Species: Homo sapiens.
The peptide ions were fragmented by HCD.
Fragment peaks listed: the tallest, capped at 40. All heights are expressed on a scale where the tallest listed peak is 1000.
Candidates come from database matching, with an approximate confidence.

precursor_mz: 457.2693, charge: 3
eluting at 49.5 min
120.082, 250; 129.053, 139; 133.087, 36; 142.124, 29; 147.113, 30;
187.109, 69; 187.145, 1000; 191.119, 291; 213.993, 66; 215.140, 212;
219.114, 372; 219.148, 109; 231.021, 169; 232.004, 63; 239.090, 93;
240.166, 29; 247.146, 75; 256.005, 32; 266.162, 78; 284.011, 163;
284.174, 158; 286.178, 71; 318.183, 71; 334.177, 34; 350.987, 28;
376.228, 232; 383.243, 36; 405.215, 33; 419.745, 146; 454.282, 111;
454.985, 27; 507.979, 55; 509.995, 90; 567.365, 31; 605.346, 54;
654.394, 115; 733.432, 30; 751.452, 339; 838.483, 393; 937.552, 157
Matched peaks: {"y1": 147.113, "y2": 284.174, "y3": 383.243, "y4": 454.282, "y5": 567.365, "y6": 654.394, "y7": 751.452, "y7(2+)": 376.228, "y8": 838.483, "y8(2+)": 419.745, "y9": 937.552, "b2": 215.140, "b3": 286.178, "y2-H2O": 266.162, "a2": 187.145, "internal VS": 187.109, "internal AF-CO": 191.119, "internal AF": 219.114, "internal FV-CO": 219.148, "internal FV": 247.146, "internal AFV": 318.183, "internal FVS": 334.177, "internal AFVS": 405.215, "internal PSLAVH": 605.346, "F immonium": 120.082}
Best match: TLAFVSPSLAVHK
Match confidence: high
Modifications: none
Chemical formula: C64H104N16O17
Theoretical neutral mass: 1368.7765 Da
Precursor mass error: +7.0 ppm
Intensity explained: 81%
Cleavages seen: 11 of 12
Protein match: Transcriptional repressor p66-alpha (GATAD2A, Q86YP4)
Order not shown by the fragments: T1-L2